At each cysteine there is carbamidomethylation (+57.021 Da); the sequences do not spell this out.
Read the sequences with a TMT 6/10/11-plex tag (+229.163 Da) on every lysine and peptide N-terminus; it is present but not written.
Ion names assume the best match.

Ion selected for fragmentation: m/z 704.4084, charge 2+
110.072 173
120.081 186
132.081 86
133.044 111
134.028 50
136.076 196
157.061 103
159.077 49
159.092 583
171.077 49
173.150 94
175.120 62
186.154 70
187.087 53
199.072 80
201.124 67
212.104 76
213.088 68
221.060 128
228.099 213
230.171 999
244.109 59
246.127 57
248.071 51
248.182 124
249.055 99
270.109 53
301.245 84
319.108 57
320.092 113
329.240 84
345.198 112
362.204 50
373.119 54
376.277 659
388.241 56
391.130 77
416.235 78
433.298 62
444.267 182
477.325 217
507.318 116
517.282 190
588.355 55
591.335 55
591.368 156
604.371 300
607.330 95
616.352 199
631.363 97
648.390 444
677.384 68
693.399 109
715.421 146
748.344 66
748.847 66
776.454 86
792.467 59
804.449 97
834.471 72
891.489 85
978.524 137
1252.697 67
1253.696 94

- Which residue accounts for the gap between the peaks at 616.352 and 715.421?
  Peak-to-peak difference 99.069; matches valine (V), residue mass 99.068.

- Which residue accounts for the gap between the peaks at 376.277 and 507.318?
  The peaks are 131.041 apart, matching methionine (M) with residue mass 131.040.

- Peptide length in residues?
  Residues: 8.

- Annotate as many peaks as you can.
  376.277 -> y1+ +K; 507.318 -> y2+ +M; 693.399 -> y3+ +W; 792.467 -> y4+ +V; 345.198 -> b1+ +N[+0.9840]; 416.235 -> b2+ +A; 517.282 -> b3+ +T; 616.352 -> b4+ +V; 715.421 -> b5+ +V; 388.241 -> a2+; 588.355 -> a4+; 159.092 -> immonium W; 230.171 -> whole tag

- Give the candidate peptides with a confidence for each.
  N[+0.9840]ATVVWMK, probability 99%